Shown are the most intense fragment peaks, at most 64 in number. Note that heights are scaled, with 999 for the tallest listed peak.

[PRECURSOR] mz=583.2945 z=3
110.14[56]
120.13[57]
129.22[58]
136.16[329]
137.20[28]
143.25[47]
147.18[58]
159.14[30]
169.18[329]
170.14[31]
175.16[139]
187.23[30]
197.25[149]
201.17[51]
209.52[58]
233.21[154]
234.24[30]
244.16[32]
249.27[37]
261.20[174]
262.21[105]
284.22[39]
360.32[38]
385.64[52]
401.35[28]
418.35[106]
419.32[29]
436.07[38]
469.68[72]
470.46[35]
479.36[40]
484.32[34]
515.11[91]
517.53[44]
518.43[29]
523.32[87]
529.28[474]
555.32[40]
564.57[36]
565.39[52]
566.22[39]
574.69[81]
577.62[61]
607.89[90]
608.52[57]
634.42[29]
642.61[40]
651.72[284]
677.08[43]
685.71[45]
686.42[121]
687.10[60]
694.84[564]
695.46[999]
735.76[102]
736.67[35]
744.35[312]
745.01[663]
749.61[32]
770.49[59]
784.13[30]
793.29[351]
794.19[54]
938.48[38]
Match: YPVSSSVASHVTDSRR (firm, 99%)
PTMs: none
Chemical formula: C73H118N24O26
Measured neutral mass: 1746.862 Da
Fragment annotation: y1 +R (175.16) | y3 +SR (418.35) | y5 +TD (634.42) | y8^2 +SHV (479.36) | y9^2 +A (515.11) | y10^2 +V (564.57) | y11^2 +S (607.89) | y12^2 +S (651.72) | y13^2 +S (694.84) | y14^2 +V (744.35) | y15^2 +P (793.29) | y15^3 (529.28) | b2 +YP (261.20) | b3 +V (360.32) | a2 (233.21) | y14-H2O^2 or y14-NH3^2 (735.76) | H immonium (110.14) | Y immonium (136.16) | y3 iso1 (419.32)

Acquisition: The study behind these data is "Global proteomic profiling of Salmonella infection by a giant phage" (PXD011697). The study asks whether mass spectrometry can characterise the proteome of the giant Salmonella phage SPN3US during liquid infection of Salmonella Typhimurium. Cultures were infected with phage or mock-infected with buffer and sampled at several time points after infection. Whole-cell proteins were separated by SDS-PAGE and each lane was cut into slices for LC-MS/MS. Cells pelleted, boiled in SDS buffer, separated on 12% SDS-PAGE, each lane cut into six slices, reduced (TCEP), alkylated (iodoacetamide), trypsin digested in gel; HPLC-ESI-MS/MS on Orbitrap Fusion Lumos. Experimental condition: organism: Salmonella enterica serovar Typhimurium; material: cells; medium: M9CA medium with glucose. The proteins underwent trypsin digestion. Instrument | Orbitrap Fusion Lumos. Expect fragment mass errors of up to 0.5 m/z.